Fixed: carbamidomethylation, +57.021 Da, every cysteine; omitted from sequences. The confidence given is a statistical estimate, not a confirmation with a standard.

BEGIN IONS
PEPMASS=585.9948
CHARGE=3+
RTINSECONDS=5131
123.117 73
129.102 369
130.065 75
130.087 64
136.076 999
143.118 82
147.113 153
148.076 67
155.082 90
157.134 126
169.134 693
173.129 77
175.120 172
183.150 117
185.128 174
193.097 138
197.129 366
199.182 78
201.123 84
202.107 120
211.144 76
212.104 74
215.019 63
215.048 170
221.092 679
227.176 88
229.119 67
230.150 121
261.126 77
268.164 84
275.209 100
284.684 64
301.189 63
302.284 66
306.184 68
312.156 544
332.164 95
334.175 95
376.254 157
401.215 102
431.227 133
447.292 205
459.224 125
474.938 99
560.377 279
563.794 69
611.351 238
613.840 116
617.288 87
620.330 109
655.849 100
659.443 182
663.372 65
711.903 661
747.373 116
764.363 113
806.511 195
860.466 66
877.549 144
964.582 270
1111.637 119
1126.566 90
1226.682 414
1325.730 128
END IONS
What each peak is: 147.113 is y1, 275.209 is y2, 376.254 is y3, 447.292 is y4, 560.377 is y5, 659.443 is y6, 806.511 is y7, 877.549 is y8, 964.582 is y9, 1111.637 is y10, 1226.682 is y11, 613.840 is y11(2+), 1325.730 is y12, 663.372 is y12(2+), 711.903 is y13(2+), 474.938 is y13(3+), 221.092 is b2, 334.175 is b3, 431.227 is b4, 129.102 is y1-18, 130.087 is y1-17, 193.097 is a2, 306.184 is a3, 157.134 is int. LA-28, 169.134 is int. PV-28, 183.150 is int. LP-28, 185.128 is int. LA, 197.129 is int. PV, 211.144 is int. LP, 230.150 is int. TK, 268.164 is int. GLP, 301.189 is int. ATK, 312.156 is int. PVD, 459.224 is int. PVDF, 617.288 is int. PVDFSA, 136.076 is imm. Y
Candidate peptides: {"YGLPVDFSAFVLATKK": "99%"}
PTMs: none | Molecular formula: C85H130N18O22 | Monoisotopic mass: 1754.9607 Da | Precursor error: +1.1 ppm | Matched intensity: 76% | Bonds covered: 14 of 15 | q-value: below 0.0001 | Observed mass: 1754.963 Da | Order not fixed by the main ion series: Y1-G2

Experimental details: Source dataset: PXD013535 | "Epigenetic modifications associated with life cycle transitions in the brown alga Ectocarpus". Sample from Ectocarpus siliculosus. The sample: strain: Ec32; material: histones from isolated nuclei; extract: acid-extracted histones, SDS-PAGE gel band, protease digest. The enzyme used for digestion was trypsin. Fragmentation was carried out by HCD, with Q Exactive HF-X as the instrument.